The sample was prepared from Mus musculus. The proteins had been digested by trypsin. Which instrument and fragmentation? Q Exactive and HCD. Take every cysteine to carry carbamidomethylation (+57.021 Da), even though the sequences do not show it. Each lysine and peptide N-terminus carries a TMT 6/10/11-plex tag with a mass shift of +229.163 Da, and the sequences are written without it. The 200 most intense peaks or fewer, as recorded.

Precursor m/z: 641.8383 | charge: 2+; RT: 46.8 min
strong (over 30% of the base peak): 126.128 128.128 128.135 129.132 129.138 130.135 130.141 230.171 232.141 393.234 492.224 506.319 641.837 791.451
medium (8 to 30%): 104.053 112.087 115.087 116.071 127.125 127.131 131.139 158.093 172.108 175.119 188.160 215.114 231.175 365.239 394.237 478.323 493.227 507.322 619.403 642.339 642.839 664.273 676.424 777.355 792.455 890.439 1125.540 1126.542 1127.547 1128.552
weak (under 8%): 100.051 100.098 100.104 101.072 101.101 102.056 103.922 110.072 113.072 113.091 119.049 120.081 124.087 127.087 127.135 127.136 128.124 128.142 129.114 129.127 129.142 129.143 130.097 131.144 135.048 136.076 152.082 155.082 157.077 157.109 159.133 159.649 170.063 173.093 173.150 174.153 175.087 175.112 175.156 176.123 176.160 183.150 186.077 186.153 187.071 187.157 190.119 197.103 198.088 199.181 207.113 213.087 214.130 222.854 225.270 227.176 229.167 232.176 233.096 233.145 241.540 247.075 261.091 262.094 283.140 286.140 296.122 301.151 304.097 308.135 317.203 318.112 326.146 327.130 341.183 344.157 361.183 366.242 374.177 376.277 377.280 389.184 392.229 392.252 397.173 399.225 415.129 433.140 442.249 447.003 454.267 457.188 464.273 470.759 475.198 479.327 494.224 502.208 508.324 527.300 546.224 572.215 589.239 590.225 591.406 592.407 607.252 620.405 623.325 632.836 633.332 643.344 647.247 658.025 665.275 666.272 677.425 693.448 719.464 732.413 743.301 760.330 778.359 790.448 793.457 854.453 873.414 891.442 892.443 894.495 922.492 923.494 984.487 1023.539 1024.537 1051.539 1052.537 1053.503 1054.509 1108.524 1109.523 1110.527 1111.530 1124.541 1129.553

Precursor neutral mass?
Taking the proton mass 1.00728 off the m/z and then multiplying by 2 gives 1281.662 Da.

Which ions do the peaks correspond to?
175.119 = y1 | 232.141 = y2 | 361.183 = y3 | 492.224 = y4 | 607.252 = y5 | 664.273 = y6 | 777.355 = y7 | 389.184 = y7 2+ | 890.439 = y8 | 393.234 = b1 | 506.319 = b2 | 619.403 = b3 | 676.424 = b4 | 791.451 = b5 | 922.492 = b6 | 1051.539 = b7 | 157.109 = y1-H2O | 158.093 = y1-NH3 | 214.130 = y2-H2O | 215.114 = y2-NH3 | 344.157 = y3-NH3 | 475.198 = y4-NH3 | 589.239 = y5-H2O | 590.225 = y5-NH3 | 647.247 = y6-NH3 | 760.330 = y7-NH3 | 873.414 = y8-NH3 | 365.239 = a1 | 478.323 = a2 | 591.406 = a3 | 894.495 = a6 | 1023.539 = a7 | 632.836 = p-H2O 2+ | 641.837 = p 2+ | 187.071 = int. EG | 199.181 = int. LL-CO | 227.176 = int. LL | 233.096 = int. ME-CO | 247.075 = int. DM | 261.091 = int. ME | 286.140 = int. LGD | 304.097 = int. GDM | 318.112 = int. MEG | 399.225 = int. LLGD | 433.140 = int. GDME | 102.056 = Imm-E | 104.053 = Imm-M | 112.087 = Imm-R-NH3 | 129.114 = Imm-R | 136.076 = Imm-Y | 230.171 = tag ion | 126.128 = tag reporter | 127.125 = tag reporter | 127.131 = tag reporter | 127.135 = tag reporter | 127.136 = tag reporter | 128.124 = tag reporter | 128.128 = tag reporter | 128.135 = tag reporter | 128.142 = tag reporter | 129.127 = tag reporter | 129.132 = tag reporter | 129.138 = tag reporter | 129.142 = tag reporter | 129.143 = tag reporter | 130.135 = tag reporter | 130.141 = tag reporter | 131.139 = tag reporter | 131.144 = tag reporter | 113.091 = Imm-R-NH3 iso1 | 176.123 = y1 iso1 | 231.175 = tag ion iso1 | 232.176 = tag ion iso2 | 233.145 = y2 iso1 | 262.094 = int. ME iso1 | 366.242 = a1 iso1 | 394.237 = b1 iso1 | 479.327 = a2 iso1 | 493.227 = y4 iso1 | 507.322 = b2 iso1 | 508.324 = b2 iso2 | 592.407 = a3 iso1 | 620.405 = b3 iso1 | 633.332 = p-H2O 2+ iso1 | 642.339 = p 2+ iso1 | 642.839 = p 2+ iso2 | 643.344 = p 2+ iso3 | 665.275 = y6 iso1 | 666.272 = y6 iso2 | 677.425 = b4 iso1 | 778.359 = y7 iso1 | 792.455 = b5 iso1 | 793.457 = b5 iso2 | 891.442 = y8 iso1 | 892.443 = y8 iso2 | 923.494 = b6 iso1 | 1024.537 = a7 iso1 | 1052.537 = b7 iso1

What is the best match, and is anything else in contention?
YLLGDMEGR, high, 99%

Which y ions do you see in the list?
y1, y2, y3, y4, y5, y6, y7 and y8.

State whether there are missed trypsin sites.
None.

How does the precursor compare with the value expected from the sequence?
From the calculated m/z, 641.8368, an error of +2.4 ppm follows.